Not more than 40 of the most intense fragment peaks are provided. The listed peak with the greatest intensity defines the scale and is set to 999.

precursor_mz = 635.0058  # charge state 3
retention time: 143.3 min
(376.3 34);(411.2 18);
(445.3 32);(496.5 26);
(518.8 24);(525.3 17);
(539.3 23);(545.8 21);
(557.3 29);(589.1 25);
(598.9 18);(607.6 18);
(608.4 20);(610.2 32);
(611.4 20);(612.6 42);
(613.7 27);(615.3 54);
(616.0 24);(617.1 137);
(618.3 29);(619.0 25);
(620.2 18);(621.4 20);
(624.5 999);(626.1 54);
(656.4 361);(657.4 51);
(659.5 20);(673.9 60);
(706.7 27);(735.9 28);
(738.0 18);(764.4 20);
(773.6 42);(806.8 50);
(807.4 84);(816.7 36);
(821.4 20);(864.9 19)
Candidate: SLDIQVPNFPADETK[+229.1629]
How sure: fairly high
Mods: a TMT 6/10/11-plex tag on K15
Precursor mass error: +1.0 ppm
Backbone bonds with an ion: 4 of 14
From protein: Glutamine--tRNA ligase (QARS1, P47897)
Protein positions: 587-601
Organism: Homo sapiens
Precursor neutral mass: 1901.996 Da
Fragment ions:
376.3 → y1+
518.8 → y7++
624.5 → y9++
673.9 → y10++
557.3 → b5+
656.4 → b6+
764.4 → b14++
539.3 → b5-H2O+
657.4 → b6+ M+1

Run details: Derived from Homo sapiens. Sample details: run type: fraction series; strain: Jurkat; material: cells; health: T-cell acute lymphoblastic leukemia cell line; time: 4 hours; tmt channels: vehicle (DMSO) x3, ALV1 1 µM, ALV2 1 µM; fraction: 7. Digestion protease: trypsin. Fragment spectra were generated by CID and measured on Orbitrap Fusion Lumos. Fragment tolerance: 0.5 m/z.